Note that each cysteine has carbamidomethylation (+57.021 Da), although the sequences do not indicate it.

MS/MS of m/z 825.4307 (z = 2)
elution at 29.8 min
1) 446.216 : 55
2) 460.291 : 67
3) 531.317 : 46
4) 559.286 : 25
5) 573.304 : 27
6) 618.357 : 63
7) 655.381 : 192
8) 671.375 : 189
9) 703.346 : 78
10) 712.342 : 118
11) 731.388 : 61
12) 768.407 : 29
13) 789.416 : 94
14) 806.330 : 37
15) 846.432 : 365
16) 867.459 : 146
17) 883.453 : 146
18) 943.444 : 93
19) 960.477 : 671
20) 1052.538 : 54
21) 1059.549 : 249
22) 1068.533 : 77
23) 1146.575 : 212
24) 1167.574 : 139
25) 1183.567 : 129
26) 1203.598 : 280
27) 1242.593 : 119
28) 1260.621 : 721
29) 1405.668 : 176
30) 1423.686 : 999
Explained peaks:
y15: 1423.69
y14: 1260.62
y10: 960.48
y9: 846.43
y13: 1203.60
y11: 1059.55
y12: 1146.58
y15-H2O: 1405.67
y14-H2O: 1242.59
y15 2+: 712.34
y8: 789.42
y10-NH3: 943.44
y15-H2O 2+: 703.35
y6: 618.36
y5: 531.32
b6-H2O: 573.30
Hits:
1) IIYGGSVNGGNSAELAK, 99%
Modifications: none | Molecular formula: C71H116N20O25 | Calculated monoisotopic mass: 1648.8420 Da | Mass error: +2.9 ppm | Explained intensity: 76% | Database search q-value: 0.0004 | Source protein: Triosephosphate isomerase, chloroplastic (TIM, Q9SKP6) | Location: 266-282 | Taxon: Arabidopsis thaliana

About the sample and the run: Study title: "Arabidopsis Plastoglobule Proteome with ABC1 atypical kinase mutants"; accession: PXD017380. Taxonomy: Arabidopsis thaliana. Conditions of this sample: strain: Col-0; time: 2.5 weeks growth; medium: soil, 16 hour photoperiod. The digestion used trypsin. Note that the instrument was Q Exactive.